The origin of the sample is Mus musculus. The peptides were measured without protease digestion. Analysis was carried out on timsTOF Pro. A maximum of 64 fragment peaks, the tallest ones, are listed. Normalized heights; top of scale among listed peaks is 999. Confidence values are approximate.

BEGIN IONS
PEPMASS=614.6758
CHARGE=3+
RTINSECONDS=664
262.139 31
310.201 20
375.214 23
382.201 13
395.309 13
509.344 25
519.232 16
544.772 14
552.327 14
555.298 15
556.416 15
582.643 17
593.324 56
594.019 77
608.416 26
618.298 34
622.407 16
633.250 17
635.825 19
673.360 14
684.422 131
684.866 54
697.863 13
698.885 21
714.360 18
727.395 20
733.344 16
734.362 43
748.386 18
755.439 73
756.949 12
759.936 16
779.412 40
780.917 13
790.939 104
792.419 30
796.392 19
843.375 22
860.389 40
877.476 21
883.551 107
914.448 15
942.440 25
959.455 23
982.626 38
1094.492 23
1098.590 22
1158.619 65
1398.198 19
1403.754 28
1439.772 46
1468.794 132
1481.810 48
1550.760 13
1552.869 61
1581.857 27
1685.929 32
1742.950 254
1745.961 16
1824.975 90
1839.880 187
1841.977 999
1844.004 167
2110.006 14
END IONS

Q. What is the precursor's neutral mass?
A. The expression (m/z − 1.00728) × 3 evaluates to 1841.006 Da.

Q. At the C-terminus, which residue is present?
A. D, aspartate.

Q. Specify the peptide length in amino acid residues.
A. Its length is 17 residues.

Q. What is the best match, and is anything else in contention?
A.
- VGKDM(+15.99)ANQVKAPLVLKD (almost certain)

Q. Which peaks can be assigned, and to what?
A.
1742.950 → y16+
684.422 → y6+
883.551 → y8+
790.939 → b15++
684.866 → b13++
779.412 → y14++
860.389 → b8+
982.626 → y9+
618.298 → b6+
1685.929 → y15+
262.139 → y2+
942.440 → b9-NH3+
959.455 → b9+
843.375 → b8-NH3+
796.392 → b8-CH4SO+
382.201 → b4-H2O+

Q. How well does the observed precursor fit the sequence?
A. The theoretical value, m/z 614.6766, yields a relative error of -1.4 ppm.